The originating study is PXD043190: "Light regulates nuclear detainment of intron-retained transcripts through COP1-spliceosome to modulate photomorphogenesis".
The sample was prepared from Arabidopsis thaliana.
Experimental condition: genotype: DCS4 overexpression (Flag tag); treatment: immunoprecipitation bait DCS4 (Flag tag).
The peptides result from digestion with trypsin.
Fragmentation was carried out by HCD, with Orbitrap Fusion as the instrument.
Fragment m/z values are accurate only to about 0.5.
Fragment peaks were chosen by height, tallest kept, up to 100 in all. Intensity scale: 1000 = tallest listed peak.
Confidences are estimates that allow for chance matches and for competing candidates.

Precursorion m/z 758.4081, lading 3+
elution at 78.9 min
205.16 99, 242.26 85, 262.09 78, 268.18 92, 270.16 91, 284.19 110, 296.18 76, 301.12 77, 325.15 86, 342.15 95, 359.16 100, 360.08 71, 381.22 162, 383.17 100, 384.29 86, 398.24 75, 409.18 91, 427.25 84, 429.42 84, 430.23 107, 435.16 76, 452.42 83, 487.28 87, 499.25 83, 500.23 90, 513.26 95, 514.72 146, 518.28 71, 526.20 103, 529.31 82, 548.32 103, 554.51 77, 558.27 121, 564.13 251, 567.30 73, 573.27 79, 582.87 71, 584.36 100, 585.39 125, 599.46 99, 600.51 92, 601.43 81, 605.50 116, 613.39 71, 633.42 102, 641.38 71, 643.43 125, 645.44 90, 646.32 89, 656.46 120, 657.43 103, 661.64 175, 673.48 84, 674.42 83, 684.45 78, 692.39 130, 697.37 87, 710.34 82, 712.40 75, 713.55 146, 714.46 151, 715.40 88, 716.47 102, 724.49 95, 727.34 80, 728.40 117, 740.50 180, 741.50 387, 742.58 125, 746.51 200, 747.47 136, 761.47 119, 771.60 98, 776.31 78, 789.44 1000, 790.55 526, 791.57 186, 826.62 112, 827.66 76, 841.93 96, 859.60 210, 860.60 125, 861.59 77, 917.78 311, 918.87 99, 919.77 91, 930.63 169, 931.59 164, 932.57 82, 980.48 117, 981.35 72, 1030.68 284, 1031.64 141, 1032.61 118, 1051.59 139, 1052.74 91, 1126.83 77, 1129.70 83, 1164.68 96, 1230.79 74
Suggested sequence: VVM[Oxidation]ATDLLALTVLKPPGEFGAD
Reliability: 0.99
Runners-up: none close
Formula: C103H169N23O32S
Share of listed intensity explained: 34%
Bond coverage: 14 of 21
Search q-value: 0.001
Precursor neutral mass: 2272.202 Da
Assigned peaks: y8 = 789.44; y8 isotope = 790.55; y9 = 917.78; y10 = 1030.68; b11-H2O++ = 564.13; b8 = 859.60; b7 = 746.51; b9 = 930.63; y10 isotope = 1031.64; y7 = 692.39; b8 isotope = 860.60; b6 = 633.42; y9 isotope = 918.87; y2 = 205.16; y4 = 409.18; y11 = 1129.70; y3 = 262.09; b11-H2O = 1126.83; y12 = 1230.79; b5 = 518.28; b12-H2O++ = 613.39